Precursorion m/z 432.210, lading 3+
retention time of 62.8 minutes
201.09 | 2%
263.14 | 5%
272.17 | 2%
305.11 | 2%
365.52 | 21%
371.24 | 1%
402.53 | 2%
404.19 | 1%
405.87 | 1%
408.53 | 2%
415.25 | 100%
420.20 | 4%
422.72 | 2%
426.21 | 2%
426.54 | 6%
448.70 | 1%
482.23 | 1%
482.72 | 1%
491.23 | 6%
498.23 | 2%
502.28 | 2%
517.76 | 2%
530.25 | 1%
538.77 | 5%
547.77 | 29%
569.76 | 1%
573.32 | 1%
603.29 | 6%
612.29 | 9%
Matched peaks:
y2: 272.17
y3: 371.24
y4: 502.28
y5: 573.32
y8++: 491.23
y9++: 547.77
y9+++: 365.52
y10++: 612.29
y10+++: 408.53
b2: 201.09
y8-H2O++: 482.23
y8-NH3++: 482.72
y9-H2O++: 538.77
y10-H2O++: 603.29
parent-H2O+++: 426.21
parent-NH3+++: 426.54
Leading candidate: AEIQELAMVPR and a calcium ion in place of two protons (+37.947 Da), position not fixed by the fragments - 0.90
Species: Mus musculus

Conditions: Biological source: Mus musculus. Sample conditions: strain: mouse embryonic stem cells; material: nuclear extract; treatment: DSSO cross-linking; extract: anti-ARID1A immunoprecipitation, high-pH reversed-phase fractionated. Digestion was done with trypsin. Spectra were recorded on Orbitrap Fusion Lumos using CID fragmentation.